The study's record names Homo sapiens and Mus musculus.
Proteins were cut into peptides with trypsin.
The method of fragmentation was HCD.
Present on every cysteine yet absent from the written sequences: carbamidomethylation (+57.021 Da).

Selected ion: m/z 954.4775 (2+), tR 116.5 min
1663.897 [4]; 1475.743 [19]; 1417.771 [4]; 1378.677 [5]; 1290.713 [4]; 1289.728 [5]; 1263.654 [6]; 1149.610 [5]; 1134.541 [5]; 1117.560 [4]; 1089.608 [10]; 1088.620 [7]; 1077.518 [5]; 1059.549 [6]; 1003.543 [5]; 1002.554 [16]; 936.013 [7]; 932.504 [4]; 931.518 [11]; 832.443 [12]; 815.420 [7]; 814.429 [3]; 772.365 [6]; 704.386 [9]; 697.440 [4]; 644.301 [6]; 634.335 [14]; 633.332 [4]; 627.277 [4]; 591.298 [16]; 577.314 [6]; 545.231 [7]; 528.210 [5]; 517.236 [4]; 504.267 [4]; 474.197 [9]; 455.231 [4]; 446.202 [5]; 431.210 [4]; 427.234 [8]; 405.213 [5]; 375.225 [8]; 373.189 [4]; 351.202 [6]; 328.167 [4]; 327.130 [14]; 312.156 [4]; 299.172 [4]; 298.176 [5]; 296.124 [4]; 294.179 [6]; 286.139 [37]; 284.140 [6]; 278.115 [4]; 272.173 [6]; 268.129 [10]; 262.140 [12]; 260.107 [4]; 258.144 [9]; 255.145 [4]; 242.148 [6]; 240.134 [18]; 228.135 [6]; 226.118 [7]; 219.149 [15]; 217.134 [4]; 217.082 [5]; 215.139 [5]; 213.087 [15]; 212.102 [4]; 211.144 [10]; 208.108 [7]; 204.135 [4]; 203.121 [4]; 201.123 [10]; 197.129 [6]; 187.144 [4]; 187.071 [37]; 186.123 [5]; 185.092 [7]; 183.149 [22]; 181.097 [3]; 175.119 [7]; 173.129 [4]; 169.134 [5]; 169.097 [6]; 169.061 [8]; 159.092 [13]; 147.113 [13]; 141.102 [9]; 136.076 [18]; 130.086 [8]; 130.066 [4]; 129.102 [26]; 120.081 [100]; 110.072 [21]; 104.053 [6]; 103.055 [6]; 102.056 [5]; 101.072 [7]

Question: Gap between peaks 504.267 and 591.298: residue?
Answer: Observed difference: 87.031. Matching residue: serine (S). Residue mass: 87.032.

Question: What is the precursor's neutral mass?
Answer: The calculation (m/z − 1.00728) × 2 returns 1906.940 Da.

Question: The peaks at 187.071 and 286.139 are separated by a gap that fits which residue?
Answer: Spacing 99.068 -> valine (V), residue mass 99.068.

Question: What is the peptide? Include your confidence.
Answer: EGVFPDNFAVQISELDK
ID confidence: highly likely, 90%
Also possible: none in contention

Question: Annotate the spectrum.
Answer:
y1	147.11
y2	262.14
y3	375.23
y4	504.27
y5	591.30
y6	704.39
y7	832.44
y8	931.52
y9	1002.55
y10	1149.61
y11	1263.65
y12	1378.68
y13	1475.74
b2	187.07
b3	286.14
y1-H2O	129.10
y1-NH3	130.09
y7-H2O	814.43
y7-NH3	815.42
b2-H2O	169.06
b3-H2O	268.13
b6-H2O	627.28
a1	102.06
a3	258.14
internal IS-CO	173.13
internal PD-CO	185.09
internal IS	201.12
internal PD	213.09
internal SE	217.08
internal VQ	228.14
internal QI	242.15
internal AVQ	299.17
internal PDN	327.13
internal FPDN	474.20
internal PDNFAV	644.30
imm. Q	101.07
imm. F	120.08

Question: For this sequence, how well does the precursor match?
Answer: Expected m/z 954.4729; deviation +4.8 ppm.

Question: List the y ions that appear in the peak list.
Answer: y1, y2, y3, y4, y5, y6, y7, y8, y9, y10, y11, y12 and y13.